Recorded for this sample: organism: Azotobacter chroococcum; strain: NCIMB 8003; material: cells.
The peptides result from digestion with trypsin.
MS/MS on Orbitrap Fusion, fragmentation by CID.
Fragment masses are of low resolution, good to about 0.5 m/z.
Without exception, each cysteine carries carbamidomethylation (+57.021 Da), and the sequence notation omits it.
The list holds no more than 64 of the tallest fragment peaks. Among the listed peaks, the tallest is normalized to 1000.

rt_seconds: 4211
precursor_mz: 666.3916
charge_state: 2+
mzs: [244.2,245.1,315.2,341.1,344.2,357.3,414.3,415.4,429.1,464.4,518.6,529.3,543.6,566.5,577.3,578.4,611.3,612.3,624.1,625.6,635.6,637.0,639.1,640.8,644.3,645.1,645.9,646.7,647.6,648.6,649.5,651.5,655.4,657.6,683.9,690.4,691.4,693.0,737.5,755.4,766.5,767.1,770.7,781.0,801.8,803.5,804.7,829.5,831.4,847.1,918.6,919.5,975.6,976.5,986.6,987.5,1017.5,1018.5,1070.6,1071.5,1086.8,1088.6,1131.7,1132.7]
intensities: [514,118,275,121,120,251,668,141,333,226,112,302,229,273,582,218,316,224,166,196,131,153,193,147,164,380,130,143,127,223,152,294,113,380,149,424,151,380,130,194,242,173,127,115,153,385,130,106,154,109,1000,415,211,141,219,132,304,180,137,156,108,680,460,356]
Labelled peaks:
- 244.2: y(2) +PK
- 357.3: y(3) +L
- 577.3: y(5) +YG
- 690.4: y(6) +I
- 803.5: y(7) +L
- 918.6: y(8) +D
- 1017.5: y(9) +V
- 1131.7: y(10) +N
- 566.5: y(10)^2+
- 315.2: b(3) +SIN
- 529.3: b(5) +VD
- 755.4: b(7) +LI
- 975.6: b(9) +YG
- 1088.6: b(10) +L
- 737.5: b(7)-H2O
- 1070.6: b(10)-H2O
- 1071.5: b(10)-NH3
- 414.3: y(4) or b(4)
- 657.6: p-H2O^2+
- 578.4: y(5) isotope
- 691.4: y(6) isotope
- 804.7: y(7) isotope
- 919.5: y(8) isotope
- 976.5: b(9) isotope
- 1018.5: y(9) isotope
- 1132.7: y(10) isotope
Best candidate: SINVDLIYGLPK
Confidence in the match: near certain, 99%
Formula: C62H102N14O18
Calculated mass: 1330.7497 Da
Intensity explained: 57%
Bond coverage: 8 of 11
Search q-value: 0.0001
Observed mass: 1330.769 Da
Order not fixed by the main ion series: S1-I2, Y8-G9, P11-K12